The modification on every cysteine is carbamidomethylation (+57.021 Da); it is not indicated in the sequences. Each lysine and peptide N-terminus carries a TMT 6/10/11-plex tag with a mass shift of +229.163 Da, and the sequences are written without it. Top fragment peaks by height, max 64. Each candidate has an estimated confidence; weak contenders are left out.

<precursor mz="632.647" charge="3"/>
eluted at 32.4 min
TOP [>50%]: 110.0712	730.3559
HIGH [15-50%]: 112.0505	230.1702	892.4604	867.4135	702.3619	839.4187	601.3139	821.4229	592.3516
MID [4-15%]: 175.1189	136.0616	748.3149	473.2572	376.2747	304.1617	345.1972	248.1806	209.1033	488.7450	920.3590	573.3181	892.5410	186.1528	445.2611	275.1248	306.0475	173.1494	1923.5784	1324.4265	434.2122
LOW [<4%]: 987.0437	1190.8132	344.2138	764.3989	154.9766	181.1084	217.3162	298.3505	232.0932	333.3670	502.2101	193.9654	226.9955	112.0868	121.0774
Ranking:
1. NEQEHHAGGDSQ(+0.98)K (0.95)
Modified residues: deamidation on Q12; Molecular formula: C72[13C]8H124N22[15N]2O29; Species: Homo sapiens
Assigned peaks:
- immonium H, 110.0712
- HA-CO internal, 181.1084
- HA internal, 209.1033
- cleaved tag, 230.1702
- HH internal, 275.1248
- b1, 344.2138
- y1, 376.2747
- b5++, 434.2122
- a2, 445.2611
- b2, 473.2572
- a3, 573.3181
- y3, 592.3516
- b3, 601.3139
- a4, 702.3619
- b4, 730.3559
- y5, 764.3989
- y6, 821.4229
- a5, 839.4187
- b5, 867.4135
- y7, 892.4604

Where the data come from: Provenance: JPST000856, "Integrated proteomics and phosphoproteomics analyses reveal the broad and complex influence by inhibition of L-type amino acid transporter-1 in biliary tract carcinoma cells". The sample is from Homo sapiens. Sample conditions: strain: HuCCT1; material: biliary tract cancer cells; extract: whole proteome. Protein cleavage by trypsin. Acquired on Q Exactive.